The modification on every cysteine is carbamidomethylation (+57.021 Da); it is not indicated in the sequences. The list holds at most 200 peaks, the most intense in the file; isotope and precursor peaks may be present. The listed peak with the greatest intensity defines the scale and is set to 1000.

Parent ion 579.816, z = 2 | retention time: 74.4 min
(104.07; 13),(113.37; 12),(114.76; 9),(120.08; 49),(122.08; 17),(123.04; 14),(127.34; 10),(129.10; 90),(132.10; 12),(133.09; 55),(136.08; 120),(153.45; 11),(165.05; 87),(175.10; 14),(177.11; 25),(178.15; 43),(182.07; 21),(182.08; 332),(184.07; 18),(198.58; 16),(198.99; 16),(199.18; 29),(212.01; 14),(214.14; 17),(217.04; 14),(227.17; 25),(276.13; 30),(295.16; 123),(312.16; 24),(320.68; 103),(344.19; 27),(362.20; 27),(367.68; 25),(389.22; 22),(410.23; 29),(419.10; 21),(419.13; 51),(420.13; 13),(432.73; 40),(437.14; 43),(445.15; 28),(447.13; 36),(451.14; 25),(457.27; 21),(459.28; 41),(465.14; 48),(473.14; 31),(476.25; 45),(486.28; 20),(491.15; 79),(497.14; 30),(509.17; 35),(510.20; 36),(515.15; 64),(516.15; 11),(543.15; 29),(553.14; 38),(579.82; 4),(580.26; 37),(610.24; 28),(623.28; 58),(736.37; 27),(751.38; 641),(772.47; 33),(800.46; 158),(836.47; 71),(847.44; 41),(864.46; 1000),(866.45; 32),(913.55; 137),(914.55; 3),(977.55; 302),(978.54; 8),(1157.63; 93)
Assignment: IQFSM(ox)KLLY 98%
Modified residues: oxidation on M5
Share of listed intensity explained: 67%
Cleavages seen: 6 of 8
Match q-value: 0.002
Observed mass: 1157.617 Da
Residues whose order the peaks leave open: I1-F3
Matched peaks:
m/z 182.08: y1
m/z 295.16: y2
m/z 389.22: b3
m/z 476.25: b4
m/z 623.28: b5
m/z 751.38: b6
m/z 864.46: b7
m/z 432.73: b7++
m/z 977.55: b8
m/z 367.68: b6-NH3++
m/z 800.46: b7-CH4SO
m/z 847.44: b7-NH3
m/z 913.55: b8-CH4SO
m/z 836.47: a7
m/z 199.18: int LL-CO
m/z 227.17: int LL
m/z 276.13: int QF
m/z 510.20: int QFSM(ox)
m/z 120.08: Imm-F
m/z 136.08: Imm-Y
m/z 914.55: b8-CH4SO M+1
m/z 978.54: b8 M+1

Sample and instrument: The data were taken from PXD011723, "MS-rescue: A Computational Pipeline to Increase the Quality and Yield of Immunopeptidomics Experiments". The sample derives from Homo sapiens. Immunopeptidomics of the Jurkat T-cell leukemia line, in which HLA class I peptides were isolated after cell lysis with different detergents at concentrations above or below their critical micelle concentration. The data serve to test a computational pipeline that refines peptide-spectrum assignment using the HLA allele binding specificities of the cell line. Experimental condition: strain: Jurkat; material: cells; health: T-cell acute lymphoblastic leukemia; treatment: lysis with Triton X-100; dose: 0.113% (w/v); detergent concentration: high relative to critical micelle concentration; extract: HLA class I immunoprecipitation (W6/32); fraction: pooled odd fractions. These peptides were analyzed without prior protease digestion. Instrument used: Orbitrap Fusion Lumos.